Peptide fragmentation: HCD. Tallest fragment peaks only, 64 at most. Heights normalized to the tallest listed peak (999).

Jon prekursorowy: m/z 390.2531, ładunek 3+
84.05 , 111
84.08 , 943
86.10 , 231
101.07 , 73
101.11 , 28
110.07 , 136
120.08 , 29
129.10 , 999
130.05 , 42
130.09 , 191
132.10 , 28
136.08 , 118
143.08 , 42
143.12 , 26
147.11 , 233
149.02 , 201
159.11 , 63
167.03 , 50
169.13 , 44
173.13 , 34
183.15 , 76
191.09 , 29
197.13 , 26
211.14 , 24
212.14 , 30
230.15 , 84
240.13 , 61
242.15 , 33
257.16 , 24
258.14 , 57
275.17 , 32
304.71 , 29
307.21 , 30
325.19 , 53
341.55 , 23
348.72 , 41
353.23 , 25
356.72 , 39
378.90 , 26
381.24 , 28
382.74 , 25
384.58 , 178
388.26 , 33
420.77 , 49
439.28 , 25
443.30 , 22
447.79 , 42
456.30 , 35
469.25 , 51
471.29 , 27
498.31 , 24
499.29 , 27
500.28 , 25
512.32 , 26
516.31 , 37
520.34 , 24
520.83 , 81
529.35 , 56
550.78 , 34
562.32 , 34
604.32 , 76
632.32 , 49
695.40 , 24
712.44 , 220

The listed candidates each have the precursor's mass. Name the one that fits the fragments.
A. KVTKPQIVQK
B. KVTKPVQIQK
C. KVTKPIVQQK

Candidate B. The counts of b and y ions that match are 8 for A, 10 for B and 8 for C.

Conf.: 99%
Annotation:
84.05  Imm-Q-NH3
84.08  Imm-K-NH3
86.10  Imm-L/I
101.07  Imm-Q
101.11  a1
129.10  y1-H2O
130.09  y1-NH3
147.11  y1
211.14  b2-NH3
257.16  y2-H2O
258.14  y2-NH3
275.17  y2
325.19  int PVQ
356.72  y6(2+)
382.74  b7-NH3(2+)
384.58  parent-NH3(3+)
388.26  y3
420.77  y7(2+)
439.28  b8-NH3(2+)
447.79  b8(2+)
471.29  y8(2+)
499.29  y4-NH3
512.32  y9-NH3(2+)
516.31  y4
520.83  y9(2+)
695.40  y6-NH3
712.44  y6